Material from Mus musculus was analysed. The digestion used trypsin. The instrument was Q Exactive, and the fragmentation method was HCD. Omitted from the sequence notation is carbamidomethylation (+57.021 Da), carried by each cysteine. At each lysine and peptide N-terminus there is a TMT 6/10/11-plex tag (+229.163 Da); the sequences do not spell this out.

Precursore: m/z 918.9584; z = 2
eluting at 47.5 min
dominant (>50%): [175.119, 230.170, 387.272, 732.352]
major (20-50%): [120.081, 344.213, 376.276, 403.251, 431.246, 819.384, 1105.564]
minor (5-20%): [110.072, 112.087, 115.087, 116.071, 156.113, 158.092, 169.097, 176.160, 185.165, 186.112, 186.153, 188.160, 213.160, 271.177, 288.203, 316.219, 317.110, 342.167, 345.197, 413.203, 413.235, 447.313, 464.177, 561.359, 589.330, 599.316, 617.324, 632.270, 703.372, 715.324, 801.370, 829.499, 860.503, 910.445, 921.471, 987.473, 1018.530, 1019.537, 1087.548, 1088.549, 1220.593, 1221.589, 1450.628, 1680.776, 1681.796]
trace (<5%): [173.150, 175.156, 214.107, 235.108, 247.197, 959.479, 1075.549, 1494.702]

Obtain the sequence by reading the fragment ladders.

A neutral mass of 1835.902 Da follows from the precursor at m/z 918.9584 with charge 2+.

From a start of water plus a proton (19.018), the y ions read from the C-terminal end:
y1 175.119: +156.101 = R
y2 288.203: +113.084 = L/I
y3 387.272: +99.069 = V
y ion 703.372: +316.100 = an unassigned stretch
y ion 921.471: +218.099 = a gap that may be A + F (this step gives no order)
y ion 1018.530: +97.059 = P
y ion 1105.564: +87.034 = S
y ion 1220.593: +115.029 = D
How far from the last y ion to MH+? 616.32 = an unassigned stretch

b ladder from the N-terminus, baseline proton = 1.007:
b1 344.213: +343.206 = N with the terminal +229.16
b2 431.246: +87.033 = S
b3 617.324: +186.078 = W
b4 732.352: +115.028 = D
b5 819.384: +87.032 = S
b7 987.473: +168.089 = a gap that may be A + P (this step gives no order)

Given the precursor mass, the b ion at 987.473 and the y ion at 921.471 break bonds that are 71.03 apart: A
Given the precursor mass, the b ion at 987.473 and the y ion at 703.372 break bonds that are 147.07 apart: F

From these steps alone: NSWDSPAF<gap 316.100>VLR. Each L may be isoleucine.

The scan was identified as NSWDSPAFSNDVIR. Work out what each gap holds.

316.100: SND, 316.102 by calculation
Total: 1835.901 Da calculated, 1835.902 Da from the precursor.

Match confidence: confident
Fragment assignments: 112.087 Imm-R-NH3, 120.081 Imm-F, 158.092 y1-NH3, 169.097 int PA, 175.119 y1, 185.165 int VI-CO, 213.160 int VI, 230.170 cleaved tag, 235.108 int FS, 271.177 y2-NH3, 288.203 y2, 316.219 a1, 317.110 int SND, 344.213 b1, 387.272 y3, 403.251 a2, 413.235 b2-H2O, 431.246 b2, 464.177 int FSND, 589.330 a3, 599.316 b3-H2O, 617.324 b3, 632.270 int PAFSND, 703.372 y6, 715.324 b4-NH3, 732.352 b4, 801.370 b5-H2O, 819.384 b5, 910.445 p-NH3^2+, 921.471 y8, 959.479 a7, 987.473 b7, 1018.530 y9, 1019.537 y9 isotope, 1087.548 y10-H2O, 1105.564 y10, 1220.593 y11, 1221.589 y11 isotope